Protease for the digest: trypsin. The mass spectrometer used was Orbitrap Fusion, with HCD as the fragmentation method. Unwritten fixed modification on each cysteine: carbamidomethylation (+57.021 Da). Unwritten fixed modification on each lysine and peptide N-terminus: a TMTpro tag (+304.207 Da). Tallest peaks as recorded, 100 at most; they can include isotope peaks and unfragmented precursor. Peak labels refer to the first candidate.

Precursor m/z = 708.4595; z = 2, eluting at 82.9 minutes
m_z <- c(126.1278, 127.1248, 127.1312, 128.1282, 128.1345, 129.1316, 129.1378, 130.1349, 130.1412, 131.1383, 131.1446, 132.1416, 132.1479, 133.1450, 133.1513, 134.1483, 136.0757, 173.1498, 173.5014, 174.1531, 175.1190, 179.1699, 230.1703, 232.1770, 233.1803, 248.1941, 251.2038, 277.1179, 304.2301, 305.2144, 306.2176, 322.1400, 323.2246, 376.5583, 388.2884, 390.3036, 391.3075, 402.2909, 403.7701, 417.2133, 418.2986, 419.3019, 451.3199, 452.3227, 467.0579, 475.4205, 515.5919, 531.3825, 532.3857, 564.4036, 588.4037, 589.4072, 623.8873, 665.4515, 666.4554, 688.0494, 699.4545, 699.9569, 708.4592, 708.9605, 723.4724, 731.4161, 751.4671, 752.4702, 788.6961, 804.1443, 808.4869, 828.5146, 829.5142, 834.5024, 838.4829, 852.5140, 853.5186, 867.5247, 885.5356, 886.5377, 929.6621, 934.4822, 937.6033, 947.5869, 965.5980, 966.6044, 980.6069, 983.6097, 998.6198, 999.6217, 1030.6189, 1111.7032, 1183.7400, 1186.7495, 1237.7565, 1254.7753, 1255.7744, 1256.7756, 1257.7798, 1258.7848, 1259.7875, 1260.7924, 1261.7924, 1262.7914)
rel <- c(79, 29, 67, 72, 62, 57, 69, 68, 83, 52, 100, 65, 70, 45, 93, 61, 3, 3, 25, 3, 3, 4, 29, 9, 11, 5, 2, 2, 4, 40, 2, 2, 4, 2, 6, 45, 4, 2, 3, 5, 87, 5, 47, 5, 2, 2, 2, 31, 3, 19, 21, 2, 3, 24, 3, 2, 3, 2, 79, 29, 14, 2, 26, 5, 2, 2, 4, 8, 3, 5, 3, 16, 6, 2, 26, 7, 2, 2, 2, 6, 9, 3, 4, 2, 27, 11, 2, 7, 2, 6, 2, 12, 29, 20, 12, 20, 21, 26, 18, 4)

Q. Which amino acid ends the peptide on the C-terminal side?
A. Lysine, K.

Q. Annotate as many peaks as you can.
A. 451.3199 is y1 +K, 564.4036 is y2 +L, 665.4515 is y3 +T, 828.5146 is y4 +Y, 885.5356 is y5 +G, 998.6198 is y6 +L, 418.2986 is b1 +I, 531.3825 is b2 +L, 588.4037 is b3 +G, 751.4671 is b4 +Y, 852.5140 is b5 +T, 965.5980 is b6 +L, 867.5247 is y5-H2O, 980.6069 is y6-H2O, 834.5024 is b5-H2O, 947.5869 is b6-H2O, 390.3036 is a1, 723.4724 is a4, 937.6033 is a6, 699.4545 is p-H2O^2, 708.4592 is p^2, 322.1400 is GYT internal, 136.0757 is immonium Y, 305.2144 is cleaved tag, 126.1278 is reporter, 127.1248 is reporter, 127.1312 is reporter, 128.1282 is reporter, 128.1345 is reporter, 129.1316 is reporter, 129.1378 is reporter, 130.1349 is reporter, 130.1412 is reporter, 131.1383 is reporter, 131.1446 is reporter, 132.1416 is reporter, 132.1479 is reporter, 133.1450 is reporter, 133.1513 is reporter, 134.1483 is reporter, 306.2176 is cleaved tag 13C, 391.3075 is a1 13C, 419.3019 is b1 13C, 452.3227 is y1 13C, 532.3857 is b2 13C, 589.4072 is b3 13C, 666.4554 is y3 13C, 699.9569 is p-H2O^2 13C, 708.9605 is p^2 13C, 752.4702 is b4 13C, 829.5142 is y4 13C, 853.5186 is b5 13C, 886.5377 is y5 13C, 966.6044 is b6 13C, 999.6217 is y6 13C

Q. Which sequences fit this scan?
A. {"ILGYTLK": "very strong"}

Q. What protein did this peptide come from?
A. A-type voltage-gated potassium channel KCND2 (Kcnd2, Q63881), residues 312 to 318 (shared; other genes: 3).

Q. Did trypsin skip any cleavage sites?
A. No, none.

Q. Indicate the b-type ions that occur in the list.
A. b1, b2, b3, b4, b5 and b6.